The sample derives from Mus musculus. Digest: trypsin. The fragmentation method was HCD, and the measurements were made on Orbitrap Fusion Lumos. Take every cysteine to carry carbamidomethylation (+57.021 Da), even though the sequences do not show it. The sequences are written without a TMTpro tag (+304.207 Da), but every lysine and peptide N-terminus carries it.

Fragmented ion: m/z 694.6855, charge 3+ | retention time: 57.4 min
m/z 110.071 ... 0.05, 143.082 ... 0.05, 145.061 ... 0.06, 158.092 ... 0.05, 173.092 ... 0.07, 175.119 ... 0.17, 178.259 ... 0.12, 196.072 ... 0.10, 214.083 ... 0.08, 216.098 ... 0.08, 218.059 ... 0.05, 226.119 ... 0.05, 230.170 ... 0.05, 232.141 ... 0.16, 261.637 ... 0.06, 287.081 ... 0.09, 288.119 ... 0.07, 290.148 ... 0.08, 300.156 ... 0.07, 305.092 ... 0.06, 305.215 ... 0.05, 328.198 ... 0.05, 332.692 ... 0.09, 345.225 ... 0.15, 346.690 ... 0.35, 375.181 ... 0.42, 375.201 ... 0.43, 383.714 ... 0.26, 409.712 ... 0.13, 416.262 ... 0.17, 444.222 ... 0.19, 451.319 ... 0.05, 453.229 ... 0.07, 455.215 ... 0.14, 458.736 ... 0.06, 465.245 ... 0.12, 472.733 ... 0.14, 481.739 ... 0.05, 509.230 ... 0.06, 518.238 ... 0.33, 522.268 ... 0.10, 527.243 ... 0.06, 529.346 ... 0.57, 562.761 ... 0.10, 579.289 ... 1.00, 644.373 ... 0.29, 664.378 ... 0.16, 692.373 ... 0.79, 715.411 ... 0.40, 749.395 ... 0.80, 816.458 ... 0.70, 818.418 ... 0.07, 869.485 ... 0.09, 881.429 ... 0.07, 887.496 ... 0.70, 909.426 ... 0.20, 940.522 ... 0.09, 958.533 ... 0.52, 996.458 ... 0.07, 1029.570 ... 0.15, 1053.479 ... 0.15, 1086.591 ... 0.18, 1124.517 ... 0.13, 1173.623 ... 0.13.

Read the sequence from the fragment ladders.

The neutral mass is 2081.035 Da for the 3+ precursor at m/z 694.6855.

y series, C-terminal residue first, counted from water plus a proton (19.018):
y1 175.119: +156.101 = R
y2 232.141: +57.022 = G
y3 345.225: +113.084 = L/I
y4 416.262: +71.037 = A
y5 529.346: +113.084 = L/I
y6 644.373: +115.027 = D
y7 715.411: +71.038 = A
y8 816.458: +101.047 = T
y9 887.496: +71.038 = A
y10 958.533: +71.037 = A
y11 1029.570: +71.037 = A
y12 1086.591: +57.021 = G
y13 1173.623: +87.032 = S
Final y -> MH+: 908.42 = an unresolved gap

b series, read from the N-terminus, starting from a proton (1.007):
b1 465.245: +464.238 = C(+57.02) with the terminal +304.21
b2 522.268: +57.023 = G
b3 579.289: +57.021 = G
b4 692.373: +113.084 = L/I
b5 749.395: +57.022 = G
b6 909.426: +160.031 = C(+57.02)
b7 996.458: +87.032 = S
b8 1053.479: +57.021 = G
b9 1124.517: +71.038 = A

The peptide that matches is CGGLGCSGAAATADLALGR, with a calculated mass of 2081.032 Da. The steps do not tell L from I, so the letters chosen there are not shown by the ladders.

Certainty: 99%
Assignments:
* 175.119 = y1
* 232.141 = y2
* 345.225 = y3
* 416.262 = y4
* 529.346 = y5
* 644.373 = y6
* 715.411 = y7
* 816.458 = y8
* 887.496 = y9
* 958.533 = y10
* 1029.570 = y11
* 1086.591 = y12
* 1173.623 = y13
* 465.245 = b1
* 522.268 = b2
* 579.289 = b3
* 692.373 = b4
* 749.395 = b5
* 909.426 = b6
* 996.458 = b7
* 1053.479 = b8
* 1124.517 = b9
* 158.092 = y1-NH3
* 328.198 = y3-NH3
* 869.485 = y9-H2O
* 940.522 = y10-H2O
* 664.378 = a4
* 881.429 = a6
* 143.082 = int. AA
* 145.061 = int. SG
* 173.092 = int. AT
* 216.098 = int. SGA
* 218.059 = int. GC
* 287.081 = int. GCS-H2O
* 288.119 = int. TAD
* 300.156 = int. ADL
* 305.092 = int. GCS
* 305.215 = cleaved tag